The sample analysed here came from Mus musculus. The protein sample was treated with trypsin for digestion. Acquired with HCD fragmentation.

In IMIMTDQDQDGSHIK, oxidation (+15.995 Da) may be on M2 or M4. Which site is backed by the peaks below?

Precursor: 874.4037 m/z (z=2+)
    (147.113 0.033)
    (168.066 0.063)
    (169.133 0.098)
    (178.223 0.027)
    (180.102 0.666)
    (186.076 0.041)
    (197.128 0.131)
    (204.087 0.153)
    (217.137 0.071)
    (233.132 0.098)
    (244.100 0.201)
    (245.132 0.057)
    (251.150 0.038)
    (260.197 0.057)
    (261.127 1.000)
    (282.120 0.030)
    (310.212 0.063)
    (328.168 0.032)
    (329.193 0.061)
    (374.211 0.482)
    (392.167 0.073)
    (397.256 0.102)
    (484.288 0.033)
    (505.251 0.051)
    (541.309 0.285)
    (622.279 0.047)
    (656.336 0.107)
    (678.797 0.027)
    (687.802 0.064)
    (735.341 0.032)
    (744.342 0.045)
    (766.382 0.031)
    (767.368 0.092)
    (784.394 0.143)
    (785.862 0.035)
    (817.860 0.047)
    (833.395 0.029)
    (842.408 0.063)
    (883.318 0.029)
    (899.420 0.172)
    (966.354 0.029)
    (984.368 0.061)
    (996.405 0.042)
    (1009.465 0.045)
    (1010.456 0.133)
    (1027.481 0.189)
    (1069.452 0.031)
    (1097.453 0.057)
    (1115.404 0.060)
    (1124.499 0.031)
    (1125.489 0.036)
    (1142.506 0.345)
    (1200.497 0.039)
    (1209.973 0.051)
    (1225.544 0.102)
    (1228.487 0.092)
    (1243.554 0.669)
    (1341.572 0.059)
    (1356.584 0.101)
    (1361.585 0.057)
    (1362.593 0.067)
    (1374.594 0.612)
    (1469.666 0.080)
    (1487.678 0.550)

Answer: M2 (IM(+15.99)IMTDQDQDGSHIK). Localization to M2 is in line with b2 at 261.127, y12 at 1374.594 and y13 at 1487.678; localization to M4 is not.

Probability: 0.99
What each peak is: 147.113 is y1, 260.197 is y2, 397.256 is y3, 484.288 is y4, 541.309 is y5, 656.336 is y6, 784.394 is y7, 899.420 is y8, 1027.481 is y9, 1142.506 is y10, 1243.554 is y11, 622.279 is y11^2+, 1374.594 is y12, 687.802 is y12^2+, 1487.678 is y13, 744.342 is y13^2+, 817.860 is y14^2+, 261.127 is b2, 374.211 is b3, 505.251 is b4, 766.382 is y7-H2O, 767.368 is y7-NH3, 1009.465 is y9-H2O, 1010.456 is y9-NH3, 1124.499 is y10-H2O, 1125.489 is y10-NH3, 1225.544 is y11-H2O, 1356.584 is y12-H2O, 678.797 is y12-H2O^2+, 1469.666 is y13-H2O, 735.341 is y13-H2O^2+, 785.862 is y14-CH4SO^2+, 197.128 is b2-CH4SO, 310.212 is b3-CH4SO, 233.132 is a2, 842.408 is prec-CH4SO^2+, 217.137 is int IM-CO, 245.132 is int IM, 251.150 is int HI, 282.120 is int GSH, 392.167 is int M(+15.99)IM